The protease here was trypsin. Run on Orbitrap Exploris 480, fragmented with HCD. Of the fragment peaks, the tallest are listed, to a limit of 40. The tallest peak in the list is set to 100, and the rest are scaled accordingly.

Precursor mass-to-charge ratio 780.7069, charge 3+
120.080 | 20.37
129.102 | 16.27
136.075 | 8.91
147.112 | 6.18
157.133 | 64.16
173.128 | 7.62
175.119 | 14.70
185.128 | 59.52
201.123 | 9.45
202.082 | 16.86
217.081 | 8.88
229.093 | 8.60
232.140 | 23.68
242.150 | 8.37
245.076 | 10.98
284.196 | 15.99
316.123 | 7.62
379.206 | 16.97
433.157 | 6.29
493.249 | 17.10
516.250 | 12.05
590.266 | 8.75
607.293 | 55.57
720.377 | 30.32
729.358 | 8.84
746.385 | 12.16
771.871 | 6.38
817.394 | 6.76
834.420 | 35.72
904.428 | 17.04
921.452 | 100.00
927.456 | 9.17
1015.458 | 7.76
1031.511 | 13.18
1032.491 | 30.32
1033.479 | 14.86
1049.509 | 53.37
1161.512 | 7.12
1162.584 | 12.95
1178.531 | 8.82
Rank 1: AIVSNNFSTDELQSNLNNFGR, probability 0.99
Theoretical neutral mass: 2339.1142 Da
Error: -6.5 ppm
Explained intensity: 81%
Bonds covered: 12 of 20
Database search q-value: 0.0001
Peak labels: {"y8": 921.45, "a2": 157.13, "b2": 185.13, "y5": 607.29, "y7": 834.42, "y6": 720.38, "y9-NH3": 1032.49, "y2": 232.14, "imm F": 120.08, "y4": 493.25, "y8-NH3": 904.43, "y3": 379.21, "internal SN": 202.08, "b3": 284.20, "y1": 175.12, "y10": 1162.58, "b7": 746.39, "y9-H2O++": 516.25, "internal DE": 245.08, "internal TD": 217.08, "b7-NH3": 729.36, "b11": 1178.53, "y5-NH3": 590.27, "internal NN": 229.09, "internal LQ": 242.15, "internal SNN": 316.12, "b11-NH3": 1161.51, "y7-NH3": 817.39, "internal STDE": 433.16}